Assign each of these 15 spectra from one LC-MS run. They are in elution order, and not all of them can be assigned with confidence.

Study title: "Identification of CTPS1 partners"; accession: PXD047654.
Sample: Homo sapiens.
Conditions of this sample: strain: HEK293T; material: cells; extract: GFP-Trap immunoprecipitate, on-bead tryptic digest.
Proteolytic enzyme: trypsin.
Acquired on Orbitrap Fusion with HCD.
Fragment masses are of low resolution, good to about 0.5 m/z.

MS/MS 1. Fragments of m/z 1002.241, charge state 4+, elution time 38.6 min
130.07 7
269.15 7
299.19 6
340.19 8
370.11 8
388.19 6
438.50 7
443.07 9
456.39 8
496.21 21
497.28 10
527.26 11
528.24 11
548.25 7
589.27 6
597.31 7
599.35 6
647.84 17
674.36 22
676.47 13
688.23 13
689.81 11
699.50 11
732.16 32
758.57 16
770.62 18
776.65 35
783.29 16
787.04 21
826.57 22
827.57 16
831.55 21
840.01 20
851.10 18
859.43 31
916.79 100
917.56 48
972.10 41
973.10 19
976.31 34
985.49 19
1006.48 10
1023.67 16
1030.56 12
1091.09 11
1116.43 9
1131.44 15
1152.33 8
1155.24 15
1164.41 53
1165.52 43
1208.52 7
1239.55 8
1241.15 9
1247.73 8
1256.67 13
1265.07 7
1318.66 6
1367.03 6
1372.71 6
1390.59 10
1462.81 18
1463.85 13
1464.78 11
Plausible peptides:
1) NRNAAFGQSGGAGSDSNSPGNVQPN[Deamidated]SAPSVESHPVLEKLK - 30%
2) NRNAAFGQSGGAGSDSNSPGNVQ[Deamidated]PNSAPSVESHPVLEKLK - 20%
3) NRNAAFGQSGGAGSDSNSPGNVQPNSAPSVESHPVLEKLK with an M+1 precursor - 15%
4) NRNAAFGQSGGAGSDSNSPGN[Deamidated]VQPNSAPSVESHPVLEKLK - 5%
5) something else - 30%
Annotated peaks, assuming the first: 916.79 b20++, 732.16 y13++, 859.43 b8+, 826.57 y7+, 674.36 b6+, 840.01 b18++, 985.49 b10-H2O+, 1462.81 y13+, 1023.67 b22++, 1131.44 b12+, 1463.85 y13+ 13C, 1030.56 y19++, 527.26 b5+, 1390.59 b15+, 1116.43 y21++, 456.39 b4+, 1247.73 a14+, 1265.07 y24++, 1208.52 y23++, 130.07 y1-NH3+, 388.19 y3+, 1372.71 b15-H2O+

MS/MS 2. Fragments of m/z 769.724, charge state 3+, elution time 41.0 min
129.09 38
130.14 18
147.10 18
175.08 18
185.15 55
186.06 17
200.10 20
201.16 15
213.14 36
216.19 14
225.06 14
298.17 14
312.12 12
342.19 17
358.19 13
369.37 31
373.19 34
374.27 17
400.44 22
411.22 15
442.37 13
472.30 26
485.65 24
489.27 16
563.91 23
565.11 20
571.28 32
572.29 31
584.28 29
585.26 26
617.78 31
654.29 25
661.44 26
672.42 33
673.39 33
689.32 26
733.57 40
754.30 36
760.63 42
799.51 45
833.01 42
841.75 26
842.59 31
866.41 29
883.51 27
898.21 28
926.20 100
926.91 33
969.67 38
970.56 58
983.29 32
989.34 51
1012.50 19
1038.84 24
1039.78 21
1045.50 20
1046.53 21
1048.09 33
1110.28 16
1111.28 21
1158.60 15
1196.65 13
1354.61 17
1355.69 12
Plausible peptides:
1) VIENPAEAQSAALEEGHAWRK with an M+1 precursor - 98%
Explained intensity: 32%; Order not fixed by the main ion series: V1-I2, P5-A6, E7-Q9, S10-A11, A12-L13, G16-A18, W19-R20
Annotated peaks: 926.20 y17++, 185.15 a2+, 129.09 y1-H2O+, 213.14 b2+, 754.30 y6+, 983.29 y18++, 617.78 y17+++, 866.41 y7-NH3+, 883.51 y7+, 472.30 y3-NH3+, 841.75 y15++, 1012.50 y8+, 147.10 y1+, 342.19 b3+, 1354.61 y12+, 489.27 y3+, 442.37 y7++, 1196.65 y10+, 1355.69 y12+ 13C

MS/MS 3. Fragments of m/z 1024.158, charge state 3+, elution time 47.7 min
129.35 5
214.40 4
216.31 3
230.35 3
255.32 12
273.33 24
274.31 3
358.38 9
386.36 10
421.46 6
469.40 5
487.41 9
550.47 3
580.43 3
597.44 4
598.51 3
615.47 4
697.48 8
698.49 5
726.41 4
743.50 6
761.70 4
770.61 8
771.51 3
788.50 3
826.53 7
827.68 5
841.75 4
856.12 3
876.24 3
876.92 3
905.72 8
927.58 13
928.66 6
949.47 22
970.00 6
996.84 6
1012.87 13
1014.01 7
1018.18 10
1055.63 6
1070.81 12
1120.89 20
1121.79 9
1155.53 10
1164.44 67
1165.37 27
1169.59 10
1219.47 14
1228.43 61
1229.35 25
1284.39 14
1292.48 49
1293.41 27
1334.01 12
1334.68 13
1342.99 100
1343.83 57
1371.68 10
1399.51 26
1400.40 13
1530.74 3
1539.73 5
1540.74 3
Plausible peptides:
1) GSQITQQSTNQSRN[Deamidated]PATTNQTEFERVF - 65%
2) GSQITQQSTN[Deamidated]QSRNPATTNQTEFERVF - 20%
3) something else - 15%
The fragments leave the site open.
Annotated peaks, assuming the first: 1342.99 y23++, 1164.44 y20++, 1228.43 y21++, 1292.48 y22++, 273.33 b3+, 949.47 y16++, 1120.89 y19++, 927.58 y7+, 255.32 b3-H2O+, 1070.81 y18++, 1155.53 b11-H2O+ or y20-H2O++, 386.36 b4+, 1371.68 y11+, 1169.59 y9+, 487.41 b5+, 358.38 a4+, 697.48 y5+, 770.61 y13++, 826.53 y6+, 1055.63 y8+, 928.66 y7+ 13C, 743.50 b7+, 421.46 y3+, 469.40 b5-H2O+, 1539.73 y13+, 698.49 y5+ 13C, 597.44 b6-H2O+, 615.47 b6+, 761.70 y13-H2O++, 726.41 b7-NH3+, 1540.74 y13+ 13C, 550.47 y4+

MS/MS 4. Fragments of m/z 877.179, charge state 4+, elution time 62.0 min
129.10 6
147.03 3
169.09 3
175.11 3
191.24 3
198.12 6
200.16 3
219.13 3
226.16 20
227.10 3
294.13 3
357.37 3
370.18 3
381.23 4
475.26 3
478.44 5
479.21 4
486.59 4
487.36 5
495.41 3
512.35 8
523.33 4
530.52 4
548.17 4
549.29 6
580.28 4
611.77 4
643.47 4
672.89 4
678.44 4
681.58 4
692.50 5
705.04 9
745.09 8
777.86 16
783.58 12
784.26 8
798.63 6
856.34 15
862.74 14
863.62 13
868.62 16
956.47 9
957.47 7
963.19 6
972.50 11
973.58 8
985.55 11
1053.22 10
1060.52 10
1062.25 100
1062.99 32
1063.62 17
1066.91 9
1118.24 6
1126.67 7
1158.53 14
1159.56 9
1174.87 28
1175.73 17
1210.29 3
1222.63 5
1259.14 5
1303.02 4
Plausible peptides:
1) AKTQTPPVS[Phospho]PAPQPTEERLPSSPVYEDAASFK - 55%
2) AKTQT[Phospho]PPVSPAPQPTEERLPSSPVYEDAASFK - 20%
3) something else - 25%
The fragments leave the site open.
Annotated peaks, assuming the first: 1062.25 y19++, 1174.87 y21++, 856.34 b16++, 1158.53 b11+, 862.74 y24-H3PO4+++, 783.58 y21+++, 972.50 b9-H2O+, 1060.52 b11-H3PO4+, 1053.22 y19-H2O++, 1159.56 b11+ 13C, 973.58 b9-H2O+ 13C, 512.35 b5-H2O+, 129.10 y1-H2O+, 963.19 y17++, 523.33 y5+, 643.47 b13-H3PO4++, 381.23 y3+, 147.03 y1+, 191.24 y3++, 495.41 b10-H3PO4++, 200.16 b2+, 294.13 y2+, 1210.29 y22++

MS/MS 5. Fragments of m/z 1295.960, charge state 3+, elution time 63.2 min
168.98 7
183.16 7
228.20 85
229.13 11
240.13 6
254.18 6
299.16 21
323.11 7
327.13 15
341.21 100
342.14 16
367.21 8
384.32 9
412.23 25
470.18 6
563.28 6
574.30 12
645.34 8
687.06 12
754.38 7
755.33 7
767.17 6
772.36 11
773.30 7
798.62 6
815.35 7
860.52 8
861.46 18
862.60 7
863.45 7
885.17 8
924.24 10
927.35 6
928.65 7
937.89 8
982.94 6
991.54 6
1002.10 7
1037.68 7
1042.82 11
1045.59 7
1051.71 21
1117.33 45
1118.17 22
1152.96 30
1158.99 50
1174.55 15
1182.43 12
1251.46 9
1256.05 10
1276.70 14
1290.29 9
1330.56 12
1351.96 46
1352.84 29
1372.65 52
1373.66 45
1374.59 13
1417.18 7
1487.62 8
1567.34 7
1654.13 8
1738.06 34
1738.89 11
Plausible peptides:
1) LNLAPAATTSNEPSGNNPPTHLSLDPTNAENTASQSPR with an M+1 precursor - 60%
2) LNLAPAATTSNEPSGNNPPTHLSLDPTNAEN[Deamidated]TASQSPR - 10%
3) LNLAPAATTSNEPSGNN[Deamidated]PPTHLSLDPTNAENTASQSPR - 5%
4) something else - 25%
Annotated peaks, assuming the first: 341.21 b3+, 228.20 b2+, 1372.65 y13+, 1158.99 y34+++, 1351.96 y26++, 1373.66 y13+ 13C, 1117.33 y21++, 412.23 b4+, 1174.55 y11+, 1182.43 y35+++, 687.06 y13++, 574.30 y5+, 1042.82 b21++, 924.24 b19++, 384.32 a4+, 860.52 y8+, 1487.62 y14+, 645.34 y6+, 1567.34 y30++, 563.28 b6-NH3+, 254.18 y2-H2O+, 470.18 y4-NH3+

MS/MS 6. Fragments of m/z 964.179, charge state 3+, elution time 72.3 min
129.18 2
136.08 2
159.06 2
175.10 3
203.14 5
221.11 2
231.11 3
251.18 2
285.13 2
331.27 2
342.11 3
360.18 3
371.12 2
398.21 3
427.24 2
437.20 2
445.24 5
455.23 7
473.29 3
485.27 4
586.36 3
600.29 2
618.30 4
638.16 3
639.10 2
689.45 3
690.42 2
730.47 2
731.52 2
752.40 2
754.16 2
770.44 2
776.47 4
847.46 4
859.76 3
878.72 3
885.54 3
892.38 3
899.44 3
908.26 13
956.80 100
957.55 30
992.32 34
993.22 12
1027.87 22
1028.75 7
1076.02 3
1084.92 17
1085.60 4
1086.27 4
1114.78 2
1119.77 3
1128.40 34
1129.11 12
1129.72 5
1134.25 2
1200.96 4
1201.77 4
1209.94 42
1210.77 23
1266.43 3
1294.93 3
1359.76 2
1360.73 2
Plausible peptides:
1) GSGTGIYSNAAPPPVTYQGNLYR[Dimethyl]PLLR - 70%
2) GSGTGIYSNAAPPPVTYQGNLYRPLLR[Dimethyl] - 10%
3) something else - 20%
The fragments leave the site open.
Annotated peaks, assuming the first: 956.80 y16++, 1209.94 y21++, 992.32 y17++, 1128.40 y20++, 1027.87 y18++, 1084.92 y19++, 908.26 y15++ or b10+, 455.23 b6-H2O+, 1129.72 y9+, 618.30 b7-H2O+, 1294.93 y23++, 175.10 y1+, 859.76 y14++, 1266.43 y22++, 473.29 b6+, 360.18 b5+, 136.08 immonium Y

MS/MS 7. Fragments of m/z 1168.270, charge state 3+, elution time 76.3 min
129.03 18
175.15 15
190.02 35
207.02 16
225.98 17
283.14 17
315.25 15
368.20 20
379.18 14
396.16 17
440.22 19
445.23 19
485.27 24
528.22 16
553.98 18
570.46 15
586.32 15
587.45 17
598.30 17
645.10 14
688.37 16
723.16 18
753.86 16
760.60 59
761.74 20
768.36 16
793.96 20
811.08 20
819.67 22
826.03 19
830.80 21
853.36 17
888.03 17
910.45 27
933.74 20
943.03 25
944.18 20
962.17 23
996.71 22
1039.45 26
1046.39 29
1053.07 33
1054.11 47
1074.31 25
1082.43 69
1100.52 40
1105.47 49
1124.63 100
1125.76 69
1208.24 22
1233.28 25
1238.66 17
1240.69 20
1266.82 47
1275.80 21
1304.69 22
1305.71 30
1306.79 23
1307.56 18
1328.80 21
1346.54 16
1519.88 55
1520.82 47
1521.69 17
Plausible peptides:
1) VSGEEELHTGPPAPQGPLSVPQGLPTQSLASPPAR with an M+1 precursor - 65%
2) VSGEEELHTGPPAPQGPLSVPQGLPTQ[Deamidated]SLASPPAR - 10%
3) VSGEEELHTGPPAPQ[Deamidated]GPLSVPQGLPTQSLASPPAR - 5%
4) something else - 20%
Annotated peaks, assuming the first: 1124.63 y11+, 1125.76 y11+ 13C, 760.60 y15++, 1519.88 y15+, 1520.82 y15+ 13C, 910.45 y18++, 1039.45 b10+, 1304.69 b13+, 793.96 b16++, 440.22 y4+, 853.36 y17++ or a8+, 598.30 y6+, 175.15 y1+

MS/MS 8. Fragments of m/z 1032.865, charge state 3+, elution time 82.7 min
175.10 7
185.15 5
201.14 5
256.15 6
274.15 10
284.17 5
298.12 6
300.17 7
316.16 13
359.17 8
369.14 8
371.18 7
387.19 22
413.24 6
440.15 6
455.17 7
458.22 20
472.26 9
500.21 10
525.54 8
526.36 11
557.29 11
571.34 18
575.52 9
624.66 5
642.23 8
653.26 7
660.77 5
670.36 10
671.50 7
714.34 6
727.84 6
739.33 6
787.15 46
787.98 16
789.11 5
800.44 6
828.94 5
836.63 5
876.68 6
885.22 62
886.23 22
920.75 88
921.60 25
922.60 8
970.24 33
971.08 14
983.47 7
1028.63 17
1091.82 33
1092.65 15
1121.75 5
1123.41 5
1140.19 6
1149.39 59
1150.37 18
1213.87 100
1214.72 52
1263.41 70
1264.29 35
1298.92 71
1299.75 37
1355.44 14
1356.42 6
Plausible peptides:
1) LSDALAVEDDQVAPVPLNVVETSSSVRER with an M+1 precursor - 80%
2) something else - 20%
Annotated peaks: 1213.87 y22++, 920.75 y17++, 1298.92 y24++, 1263.41 y23++, 885.22 y16++, 1149.39 y21++, 787.15 y14++, 970.24 y18++, 1091.82 y20++, 387.19 b4+, 571.34 b6+, 1355.44 y25++, 316.16 b3+, 500.21 b5+, 670.36 b7+, 575.52 y10++, 472.26 a5+, 369.14 b4-H2O+, 359.17 a4+, 175.10 y1+, 1140.19 y21-H2O++, 298.12 b3-H2O+, 201.14 b2+

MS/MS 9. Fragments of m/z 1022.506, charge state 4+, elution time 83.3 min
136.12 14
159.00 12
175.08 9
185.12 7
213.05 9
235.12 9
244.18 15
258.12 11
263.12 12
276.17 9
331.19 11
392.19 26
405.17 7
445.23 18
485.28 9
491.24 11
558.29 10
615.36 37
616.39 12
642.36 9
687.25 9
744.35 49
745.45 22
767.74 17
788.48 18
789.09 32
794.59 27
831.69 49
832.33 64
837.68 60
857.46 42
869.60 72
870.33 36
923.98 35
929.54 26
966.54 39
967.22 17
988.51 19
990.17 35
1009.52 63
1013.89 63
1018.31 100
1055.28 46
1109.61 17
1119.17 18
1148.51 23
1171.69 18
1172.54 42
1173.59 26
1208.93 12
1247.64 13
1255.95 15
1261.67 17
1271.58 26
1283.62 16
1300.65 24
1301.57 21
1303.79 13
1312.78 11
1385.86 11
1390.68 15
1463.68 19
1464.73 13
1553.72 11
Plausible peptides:
1) QM[Oxidation]EGIYADIPVRRPESSAHVQELYQEWLEGINSPK with an M+1 precursor - 95%
Explained intensity: 41%; Order not fixed by the main ion series: Q1-M2, G4-D8, I9-R13, P14-H19, V20-Q21, E26-W27, P34-K35
Annotated peaks: 837.68 b22+++, 744.35 y7+, 1055.28 y27+++, 857.46 y8+, 1172.54 y10+, 615.36 y6+, 789.09 y13++, 794.59 b21+++, 1173.59 y10+ 13C, 1271.58 y22++, 1300.65 y11+, 745.45 y7+ 13C, 1301.57 y11+ 13C, 1463.68 y12+, 445.23 y4+, 967.22 y16++, 1283.62 y11-NH3+, 1255.95 b22++, 244.18 y2+, 136.12 immonium Y, 1464.73 y12+ 13C, 616.39 y6+ 13C, 159.00 immonium W, 331.19 y3+, 258.12 b2-H2O+, 558.29 y5+, 276.17 b2+, 405.17 b3+

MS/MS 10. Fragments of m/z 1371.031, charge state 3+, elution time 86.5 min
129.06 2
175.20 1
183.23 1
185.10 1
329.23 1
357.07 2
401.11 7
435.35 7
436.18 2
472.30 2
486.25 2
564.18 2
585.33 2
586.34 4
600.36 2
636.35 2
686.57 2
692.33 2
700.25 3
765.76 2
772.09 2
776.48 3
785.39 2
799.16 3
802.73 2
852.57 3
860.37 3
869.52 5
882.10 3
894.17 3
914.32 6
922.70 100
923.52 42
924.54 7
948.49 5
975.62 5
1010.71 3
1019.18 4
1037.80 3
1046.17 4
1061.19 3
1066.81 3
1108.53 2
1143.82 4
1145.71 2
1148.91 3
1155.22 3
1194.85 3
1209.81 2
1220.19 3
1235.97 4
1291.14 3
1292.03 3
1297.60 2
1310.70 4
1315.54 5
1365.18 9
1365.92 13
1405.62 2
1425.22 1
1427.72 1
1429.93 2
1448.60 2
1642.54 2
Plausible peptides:
1) REDAITQ[Deamidated]QNTIQNEAVNLLDPGSSYLLQEPPRTVSGR - 20%
2) REDAITQQ[Deamidated]NTIQNEAVNLLDPGSSYLLQEPPRTVSGR - 20%
3) REDAITQQN[Deamidated]TIQNEAVNLLDPGSSYLLQEPPRTVSGR - 15%
4) REDAITQQNTIQ[Deamidated]NEAVNLLDPGSSYLLQEPPRTVSGR - 10%
5) something else - 35%
The fragments leave the site open.
Annotated peaks, assuming the first: 922.70 y17++, 1365.18 parent-H2O+++, 435.35 y8++, 401.11 b3+, 869.52 y8+, 700.25 b12++, 852.57 y8-NH3+, 1108.53 y10-H2O+, 585.33 b5+

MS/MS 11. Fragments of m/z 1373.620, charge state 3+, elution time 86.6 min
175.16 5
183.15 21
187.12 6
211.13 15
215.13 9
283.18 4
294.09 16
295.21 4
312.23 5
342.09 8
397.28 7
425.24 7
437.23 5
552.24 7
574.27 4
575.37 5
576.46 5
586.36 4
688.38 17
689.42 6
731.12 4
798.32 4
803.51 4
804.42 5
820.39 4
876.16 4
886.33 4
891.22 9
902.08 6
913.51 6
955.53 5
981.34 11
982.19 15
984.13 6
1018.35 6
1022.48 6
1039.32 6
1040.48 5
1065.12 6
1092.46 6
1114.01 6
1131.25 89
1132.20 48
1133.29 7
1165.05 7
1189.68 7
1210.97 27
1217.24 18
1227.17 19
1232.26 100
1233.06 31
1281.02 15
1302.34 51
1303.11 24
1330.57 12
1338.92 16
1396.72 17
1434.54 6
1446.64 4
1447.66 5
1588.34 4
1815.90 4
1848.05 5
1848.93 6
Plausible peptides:
1) LTPLPEDNSM[Oxidation]NVDQDGDPSDRMEVQEQEEDISSLIR with an M+1 precursor - 45%
2) LTPLPEDNSM[Oxidation]NVDQDGDPSDRMEVQ[Deamidated]EQEEDISSLIR - 20%
3) LTPLPEDNSM[Oxidation]NVDQ[Deamidated]DGDPSDRMEVQEQEEDISSLIR - 15%
4) something else - 20%
Annotated peaks, assuming the first: 1232.26 y32+++, 1131.25 y19++, 1302.34 y34+++, 1217.24 y21++, 688.38 y6+, 294.09 b3-H2O+, 1338.92 y23++, 981.34 y16++, 215.13 b2+, 397.28 a4+, 425.24 b4+, 1189.68 y10+, 187.12 a2+, 689.42 y6+ 13C, 175.16 y1+, 575.37 y5+, 312.23 b3+, 803.51 y7+, 1446.64 y12+, 1815.90 b32++

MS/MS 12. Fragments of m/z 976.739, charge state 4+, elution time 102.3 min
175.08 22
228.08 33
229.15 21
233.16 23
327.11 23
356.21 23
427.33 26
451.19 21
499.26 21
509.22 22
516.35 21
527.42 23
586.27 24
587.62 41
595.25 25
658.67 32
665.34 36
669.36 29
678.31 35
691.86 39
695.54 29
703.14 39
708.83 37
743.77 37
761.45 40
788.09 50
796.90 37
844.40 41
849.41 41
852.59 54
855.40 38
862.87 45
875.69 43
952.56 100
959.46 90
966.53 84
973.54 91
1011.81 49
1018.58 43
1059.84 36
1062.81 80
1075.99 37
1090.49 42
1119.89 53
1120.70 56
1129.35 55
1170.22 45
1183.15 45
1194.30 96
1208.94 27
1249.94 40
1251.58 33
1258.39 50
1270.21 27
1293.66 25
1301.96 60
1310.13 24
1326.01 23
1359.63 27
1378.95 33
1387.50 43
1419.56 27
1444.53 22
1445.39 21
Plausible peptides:
1) VQQEGQTVM[Oxidation]LGNSEFDSLVDLISYYEKHPLYRK with an M+1 precursor - 80%
2) something else - 20%
Annotated peaks: 1062.81 y17++, 1301.96 y21++, 1119.89 y18++, 1258.39 y20++, 1387.50 y23++, 708.83 y17+++, 228.08 b2+, 356.21 b3+, 509.22 b9++

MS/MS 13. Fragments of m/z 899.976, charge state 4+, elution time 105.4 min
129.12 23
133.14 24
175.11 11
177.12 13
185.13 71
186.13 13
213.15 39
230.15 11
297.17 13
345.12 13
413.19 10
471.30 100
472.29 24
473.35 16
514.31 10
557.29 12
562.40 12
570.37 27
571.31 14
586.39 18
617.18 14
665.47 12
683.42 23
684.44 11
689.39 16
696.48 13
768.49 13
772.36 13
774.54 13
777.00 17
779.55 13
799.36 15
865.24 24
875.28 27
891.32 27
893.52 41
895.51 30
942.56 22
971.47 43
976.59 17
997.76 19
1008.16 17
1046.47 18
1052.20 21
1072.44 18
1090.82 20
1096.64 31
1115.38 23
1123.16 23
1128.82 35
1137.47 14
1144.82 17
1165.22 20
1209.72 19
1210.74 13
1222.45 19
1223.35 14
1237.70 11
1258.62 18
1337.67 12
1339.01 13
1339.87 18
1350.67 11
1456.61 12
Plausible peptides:
1) IVNDDQSFYADVHVEDGLIKQIGENLIVPGGIK with an M+1 precursor - 98%
Explained intensity: 56%; Order not fixed by the main ion series: I1-V2, F8-A10, H13-D16, G17-K20, G23-L26, P29-K33
Annotated peaks: 471.30 y5+, 185.13 a2+, 971.47 y27+++, 893.52 y25+++ or y9-NH3+, 213.15 b2+, 1128.82 y31+++, 1096.64 y11+, 895.51 parent-H2O++++, 570.37 y6+, 875.28 y17++, 472.29 y5+ 13C, 683.42 y7+, 129.12 y1-H2O+, 1115.38 y21++, 1090.82 y30+++, 1222.45 y23++, 1209.72 y12+, 777.00 y22+++, 571.31 y6+ 13C, 772.36 b7+, 779.55 y8-NH3+, 1210.74 y12+ 13C, 557.29 b5+, 665.47 y7-H2O+, 1456.61 y27++, 1337.67 y13+, 684.44 y7+ 13C, 1350.67 b12-NH3+

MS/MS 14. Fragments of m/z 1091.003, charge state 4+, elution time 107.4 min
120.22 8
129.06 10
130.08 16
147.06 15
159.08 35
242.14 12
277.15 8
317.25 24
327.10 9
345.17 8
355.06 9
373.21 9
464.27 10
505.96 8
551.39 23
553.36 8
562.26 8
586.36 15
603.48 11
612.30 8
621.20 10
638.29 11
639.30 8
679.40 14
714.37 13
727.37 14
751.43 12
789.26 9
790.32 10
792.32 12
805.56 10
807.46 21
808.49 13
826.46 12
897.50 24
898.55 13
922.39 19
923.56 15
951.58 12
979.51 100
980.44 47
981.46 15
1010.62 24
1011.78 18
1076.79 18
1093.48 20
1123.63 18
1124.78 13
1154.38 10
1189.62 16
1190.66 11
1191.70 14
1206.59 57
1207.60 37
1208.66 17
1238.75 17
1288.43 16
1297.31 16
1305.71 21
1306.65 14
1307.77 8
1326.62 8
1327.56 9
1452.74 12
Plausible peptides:
1) TASIKPEVALLDTQDMENM[Oxidation]SDDDGWEFVNLGDQQSFGIK with an M+1 precursor - 85%
2) something else - 15%
Explained intensity: 66%; Order not fixed by the main ion series: T1-I4, K5-E7, T13-G24, W25-E26, N29-L30, G37-I38
Annotated peaks: 979.51 y9+, 1206.59 y11+, 980.44 y9+ 13C, 1207.60 y11+ 13C, 159.08 immonium W, 897.50 b9+, 317.25 y3+, 1010.62 b10+, 551.39 y5+, 807.46 y7+, 1305.71 y12+, 922.39 y8+, 1123.63 b11+, 1011.78 b10+ 13C, 1238.75 b12+, 130.08 y1-NH3+, 1189.62 y11-NH3+, 1297.31 b24++, 147.06 y1+, 1306.65 y12+ 13C, 679.40 y6+, 727.37 b7+, 1124.78 b11+ 13C, 898.55 b9+ 13C, 826.46 b8+, 1452.74 y13+, 242.14 b3-H2O+ or y2-H2O+, 1190.66 y11-NH3+ 13C, 464.27 y4+, 373.21 b4+, 562.26 b11++, 505.96 b10++, 120.22 immonium F

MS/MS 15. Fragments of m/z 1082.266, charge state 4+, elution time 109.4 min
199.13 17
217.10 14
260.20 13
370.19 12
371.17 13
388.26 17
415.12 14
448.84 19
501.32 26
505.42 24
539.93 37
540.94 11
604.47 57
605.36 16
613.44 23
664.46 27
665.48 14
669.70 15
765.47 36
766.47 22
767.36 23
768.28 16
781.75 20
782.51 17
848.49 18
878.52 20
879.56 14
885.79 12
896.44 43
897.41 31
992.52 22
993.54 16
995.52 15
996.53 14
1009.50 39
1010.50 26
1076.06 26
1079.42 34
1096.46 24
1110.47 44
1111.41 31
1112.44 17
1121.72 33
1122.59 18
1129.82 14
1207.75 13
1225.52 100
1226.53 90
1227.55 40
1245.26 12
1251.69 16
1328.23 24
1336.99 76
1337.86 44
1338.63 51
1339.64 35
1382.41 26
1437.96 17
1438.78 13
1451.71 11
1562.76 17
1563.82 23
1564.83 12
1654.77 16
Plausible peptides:
1) RGYFNEELSEILSDPSDDTKGFFDPNTEEN[Deamidated]LTYLQLK - 70%
2) RGYFNEELSEILSDPSDDTKGFFDPNTEENLTYLQLK with an M+1 precursor - 15%
3) RGYFNEELSEILSDPSDDTKGFFDPN[Deamidated]TEENLTYLQLK - 5%
Annotated peaks, assuming the first: 1225.52 b10+, 1226.53 b10+ 13C, 1336.99 y23++, 1338.63 b11+, 896.44 b7+, 1009.50 b8+, 765.47 y6+, 1339.64 b11+ 13C, 1079.42 y18++, 897.41 b7+ 13C, 664.46 y5+, 501.32 y4+, 1382.41 b24++, 1076.06 b19-H2O++, 1010.50 b8+ 13C, 1096.46 b9+, 1328.23 y23-H2O++, 505.42 b8++, 767.36 b6+, 1563.82 y13+, 613.44 b10++, 992.52 b8-NH3+ or b26+++, 766.47 y6+ 13C, 878.52 y7+, 448.84 b7++, 1122.59 y9+, 388.26 y3+, 993.54 y8+, 1251.69 y10+, 665.48 y5+ 13C, 879.56 y7+ 13C, 260.20 y2+, 371.17 y3-NH3+, 1245.26 y21++, 370.19 y3-H2O+, 1564.83 y13+ 13C, 1451.71 b12+